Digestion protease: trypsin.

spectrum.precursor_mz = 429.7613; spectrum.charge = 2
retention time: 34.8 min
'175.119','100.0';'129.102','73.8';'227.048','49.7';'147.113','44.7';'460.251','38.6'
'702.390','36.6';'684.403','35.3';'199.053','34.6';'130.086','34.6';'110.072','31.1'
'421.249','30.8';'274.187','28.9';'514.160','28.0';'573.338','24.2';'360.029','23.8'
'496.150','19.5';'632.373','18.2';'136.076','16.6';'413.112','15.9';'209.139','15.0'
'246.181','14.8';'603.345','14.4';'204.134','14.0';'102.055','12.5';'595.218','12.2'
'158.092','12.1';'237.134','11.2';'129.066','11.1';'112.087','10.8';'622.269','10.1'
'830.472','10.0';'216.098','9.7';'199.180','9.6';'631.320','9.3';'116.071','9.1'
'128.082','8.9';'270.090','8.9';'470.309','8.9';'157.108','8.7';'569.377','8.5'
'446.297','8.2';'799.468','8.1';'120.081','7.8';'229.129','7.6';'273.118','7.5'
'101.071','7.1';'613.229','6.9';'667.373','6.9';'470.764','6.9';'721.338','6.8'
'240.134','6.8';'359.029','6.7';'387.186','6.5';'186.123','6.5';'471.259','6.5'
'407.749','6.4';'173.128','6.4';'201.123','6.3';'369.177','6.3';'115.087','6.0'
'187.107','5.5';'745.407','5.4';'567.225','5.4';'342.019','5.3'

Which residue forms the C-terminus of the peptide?
R (arginine).

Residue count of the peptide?
Its length is 7 residues.

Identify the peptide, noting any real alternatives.
  RVTLVDR (confidence 90%)

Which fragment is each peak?
y1	175.119
b6	684.403
parent-NH3^2+	421.249
y5	603.345
y1-NH3	158.092
immonium R-NH3	112.087
b4	470.309
y1-H2O	157.108
b5	569.377
y2-NH3	273.118
b6-NH3	667.373

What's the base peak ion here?
m/z 175.119 is y1: the last residue (R), charge 1+.

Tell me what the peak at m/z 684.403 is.
For m/z 684.403, the assignment is b6: the first 6 residues (RVTLVD), charge 1+.